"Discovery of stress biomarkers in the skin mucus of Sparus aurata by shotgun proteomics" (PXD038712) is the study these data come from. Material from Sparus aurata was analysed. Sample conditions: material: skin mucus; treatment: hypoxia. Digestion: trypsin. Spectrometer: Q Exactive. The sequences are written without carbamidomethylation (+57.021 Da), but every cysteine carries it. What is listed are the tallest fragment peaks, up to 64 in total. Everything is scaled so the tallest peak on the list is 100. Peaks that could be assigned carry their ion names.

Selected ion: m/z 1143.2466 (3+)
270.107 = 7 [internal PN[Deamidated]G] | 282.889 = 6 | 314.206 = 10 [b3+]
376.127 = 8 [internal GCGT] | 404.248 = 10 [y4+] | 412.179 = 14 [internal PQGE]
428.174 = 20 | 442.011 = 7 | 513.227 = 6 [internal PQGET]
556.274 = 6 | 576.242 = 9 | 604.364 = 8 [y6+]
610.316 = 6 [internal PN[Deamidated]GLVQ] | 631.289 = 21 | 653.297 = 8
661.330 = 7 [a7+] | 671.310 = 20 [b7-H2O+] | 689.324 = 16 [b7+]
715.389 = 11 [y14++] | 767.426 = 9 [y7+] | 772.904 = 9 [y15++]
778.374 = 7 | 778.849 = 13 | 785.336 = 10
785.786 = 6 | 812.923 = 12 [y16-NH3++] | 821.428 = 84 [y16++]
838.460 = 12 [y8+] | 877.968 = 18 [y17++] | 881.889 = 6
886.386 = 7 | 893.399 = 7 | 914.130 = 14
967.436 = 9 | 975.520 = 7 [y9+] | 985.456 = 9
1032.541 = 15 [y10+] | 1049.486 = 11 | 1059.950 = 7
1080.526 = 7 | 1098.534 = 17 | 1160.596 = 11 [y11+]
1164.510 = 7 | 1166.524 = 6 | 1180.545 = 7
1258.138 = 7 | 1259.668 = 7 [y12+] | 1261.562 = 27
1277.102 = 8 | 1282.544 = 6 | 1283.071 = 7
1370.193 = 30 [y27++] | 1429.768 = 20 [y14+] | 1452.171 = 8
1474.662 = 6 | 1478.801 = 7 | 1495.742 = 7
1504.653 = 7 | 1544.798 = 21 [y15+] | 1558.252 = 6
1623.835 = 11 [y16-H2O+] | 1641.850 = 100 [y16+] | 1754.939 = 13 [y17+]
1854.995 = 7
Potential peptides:
1) SLIGCGTPQGETSANTVLPN[Deamidated]GLVQGHAYTVTGVK (90%)
Mods: deamidation on N20
Monoisotopic mass: 3426.7089 Da
Mass error: +2.6 ppm
Explained intensity: 60%
From protein: Zgc:136872 (LOC115565930, A0A671WTC6)
Protein positions: 236-269
Observed mass: 3426.718 Da
Residues the ladder does not order: S1-I3, G4-T7, P8-V17, G21-L22, T29-V30, T31-K34